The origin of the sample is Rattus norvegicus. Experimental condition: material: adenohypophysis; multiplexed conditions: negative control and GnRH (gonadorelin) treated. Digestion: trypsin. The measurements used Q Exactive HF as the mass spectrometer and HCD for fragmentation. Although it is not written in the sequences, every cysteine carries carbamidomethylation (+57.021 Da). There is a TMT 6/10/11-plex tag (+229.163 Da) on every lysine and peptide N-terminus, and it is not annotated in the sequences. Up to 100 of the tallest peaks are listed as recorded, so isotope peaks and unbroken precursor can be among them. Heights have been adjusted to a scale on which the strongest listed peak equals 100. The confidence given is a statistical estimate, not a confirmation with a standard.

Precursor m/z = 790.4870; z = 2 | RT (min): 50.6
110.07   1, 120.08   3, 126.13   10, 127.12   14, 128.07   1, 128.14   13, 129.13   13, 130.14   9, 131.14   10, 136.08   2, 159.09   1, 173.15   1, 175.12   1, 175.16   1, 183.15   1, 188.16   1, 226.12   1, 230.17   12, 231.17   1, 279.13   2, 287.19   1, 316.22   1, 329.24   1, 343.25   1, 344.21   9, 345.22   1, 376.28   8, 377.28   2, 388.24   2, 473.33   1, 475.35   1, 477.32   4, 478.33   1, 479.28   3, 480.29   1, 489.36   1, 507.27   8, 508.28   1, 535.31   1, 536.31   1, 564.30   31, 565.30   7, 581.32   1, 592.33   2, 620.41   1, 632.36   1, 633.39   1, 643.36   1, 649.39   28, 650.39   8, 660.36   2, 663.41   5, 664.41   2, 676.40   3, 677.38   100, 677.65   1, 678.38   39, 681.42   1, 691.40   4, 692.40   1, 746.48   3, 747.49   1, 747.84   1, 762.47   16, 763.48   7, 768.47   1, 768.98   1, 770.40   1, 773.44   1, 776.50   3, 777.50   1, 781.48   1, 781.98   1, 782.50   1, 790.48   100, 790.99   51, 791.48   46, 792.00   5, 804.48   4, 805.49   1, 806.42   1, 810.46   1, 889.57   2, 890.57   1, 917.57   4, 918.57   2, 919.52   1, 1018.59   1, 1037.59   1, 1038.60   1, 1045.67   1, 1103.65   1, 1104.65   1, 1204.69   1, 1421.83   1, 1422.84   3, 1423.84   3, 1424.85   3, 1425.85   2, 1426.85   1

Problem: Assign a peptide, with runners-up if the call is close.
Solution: GTFGVLLWTK
Assignment confidence: 0.99

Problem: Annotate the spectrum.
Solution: immonium F (120.08), reporter ion (126.13), reporter ion (127.12), reporter ion (128.14), reporter ion (129.13), reporter ion (130.14), reporter ion (131.14), immonium W (159.09), intact tag (230.17), intact tag M+1 (231.17), b1 (287.19), y1 (376.28), y1 M+1 (377.28), b2 (388.24), y2 (477.32), y2 M+1 (478.33), b3 (535.31), b4 (592.33), y3 (663.41), y3 M+1 (664.41), b5 (691.40), b5 M+1 (692.40), prec-H2O 2+ (781.48), prec-H2O 2+ M+1 (781.98), b6 (804.48), b6 M+1 (805.49), y5 (889.57), y5 M+1 (890.57), b7 (917.57), b7 M+1 (918.57), y7 (1045.67), b8 (1103.65), b8 M+1 (1104.65), b9 (1204.69)

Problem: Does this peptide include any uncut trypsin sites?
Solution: Missed sites: 0.

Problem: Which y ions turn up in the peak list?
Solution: y1, y2, y3, y5 and y7.

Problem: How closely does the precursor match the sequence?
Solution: The mass error is +3.5 ppm, as the calculated m/z is 790.4842.

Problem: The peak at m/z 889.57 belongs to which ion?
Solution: Peak m/z 889.57 -> y5: the last 5 residues (LLWTK), charge 1+.